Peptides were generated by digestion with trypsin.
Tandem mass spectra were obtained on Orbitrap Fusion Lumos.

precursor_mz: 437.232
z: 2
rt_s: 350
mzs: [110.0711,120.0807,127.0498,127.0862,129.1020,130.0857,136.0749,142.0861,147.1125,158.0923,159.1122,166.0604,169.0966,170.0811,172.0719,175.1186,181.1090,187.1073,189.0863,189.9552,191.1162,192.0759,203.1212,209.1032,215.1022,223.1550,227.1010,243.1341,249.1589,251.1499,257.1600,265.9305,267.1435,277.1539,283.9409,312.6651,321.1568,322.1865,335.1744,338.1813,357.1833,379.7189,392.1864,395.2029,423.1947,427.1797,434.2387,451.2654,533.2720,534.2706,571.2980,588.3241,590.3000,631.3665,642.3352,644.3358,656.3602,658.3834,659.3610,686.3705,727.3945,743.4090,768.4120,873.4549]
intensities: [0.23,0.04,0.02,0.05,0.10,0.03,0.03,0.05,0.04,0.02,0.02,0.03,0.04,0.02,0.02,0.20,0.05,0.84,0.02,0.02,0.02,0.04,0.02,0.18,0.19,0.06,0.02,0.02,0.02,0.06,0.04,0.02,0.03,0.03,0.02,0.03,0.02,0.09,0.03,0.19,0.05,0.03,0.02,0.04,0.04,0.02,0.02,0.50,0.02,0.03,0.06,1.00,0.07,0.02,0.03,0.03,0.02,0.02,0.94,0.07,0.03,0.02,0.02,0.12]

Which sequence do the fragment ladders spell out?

The neutral mass of the precursor (m/z 437.232, 2+) is 872.449 Da.

y series (read from the C-terminus; start 19.018, water plus a proton):
y1 175.1186: +156.1008 = R
y2 338.1813: +163.0627 = Y
y3 451.2654: +113.0841 = L/I
y4 588.3241: +137.0587 = H
y5 659.3610: +71.0369 = A
Taking the last y ion from MH+ leaves 214.10 = a gap that could be D + V

From the N-terminus, the b series, with one proton (1.007) as its origin:
b2 215.1022: +214.0949 = a gap that could be D + V
b4 423.1947: +208.0925 = a gap that could be A + H
From the last b ion to the whole peptide (MH+ - H2O): 432.25 = an unresolved gap

That gives [gap 214.0949]AHLYR; these steps do not settle the rest. L is written for L/I.

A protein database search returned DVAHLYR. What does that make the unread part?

Gap 214.0949 -> DV (214.095)
The peptide's calculated mass is 872.450 Da.

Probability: 99%
Peak assignments:
| m/z | ion |
|---|---|
| 175.1186 | y1 |
| 338.1813 | y2 |
| 451.2654 | y3 |
| 588.3241 | y4 |
| 659.3610 | y5 |
| 379.7189 | y6²⁺ |
| 215.1022 | b2 |
| 423.1947 | b4 |
| 158.0923 | y1-NH3 |
| 321.1568 | y2-NH3 |
| 434.2387 | y3-NH3 |
| 571.2980 | y4-NH3 |
| 642.3352 | y5-NH3 |
| 187.1073 | a2 |
| 395.2029 | a4 |
| 873.4549 | precursor |
| 181.1090 | int AH-CO |
| 209.1032 | int AH |
| 223.1550 | int HL-CO |
| 249.1589 | int LY-CO |
| 251.1499 | int HL |
| 277.1539 | int LY |
| 322.1865 | int AHL |
| 110.0711 | Imm-H |
| 136.0749 | Imm-Y |